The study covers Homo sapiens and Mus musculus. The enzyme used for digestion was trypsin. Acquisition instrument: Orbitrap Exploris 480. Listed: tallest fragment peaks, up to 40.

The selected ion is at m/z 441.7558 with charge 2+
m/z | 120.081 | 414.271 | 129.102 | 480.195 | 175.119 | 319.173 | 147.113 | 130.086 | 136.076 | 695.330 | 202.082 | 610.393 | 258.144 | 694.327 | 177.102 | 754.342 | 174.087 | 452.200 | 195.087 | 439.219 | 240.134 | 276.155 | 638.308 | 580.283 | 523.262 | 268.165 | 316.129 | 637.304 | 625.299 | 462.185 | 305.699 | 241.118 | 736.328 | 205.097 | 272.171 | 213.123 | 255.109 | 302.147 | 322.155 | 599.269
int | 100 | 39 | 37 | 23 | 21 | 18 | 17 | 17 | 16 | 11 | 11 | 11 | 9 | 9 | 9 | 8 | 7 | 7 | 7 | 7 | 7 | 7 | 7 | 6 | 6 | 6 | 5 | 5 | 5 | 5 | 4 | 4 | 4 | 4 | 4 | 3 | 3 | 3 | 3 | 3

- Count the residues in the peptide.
  The peptide is 9 residues long.

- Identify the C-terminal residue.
  Lysine, written K.

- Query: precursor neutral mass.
  881.497 Da; that is (m/z − 1.00728) times 2.

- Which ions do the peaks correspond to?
  - 129.102: y1-H2O
- 130.086: y1-NH3
- 147.113: y1
- 174.087: a2
- 202.082: b2
- 255.109: b3-H2O
- 268.165: int APV
- 305.699: y6^2
- 414.271: y4
- 610.393: y6

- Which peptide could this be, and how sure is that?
  NSAPVPGIK
Chance of being right: 98%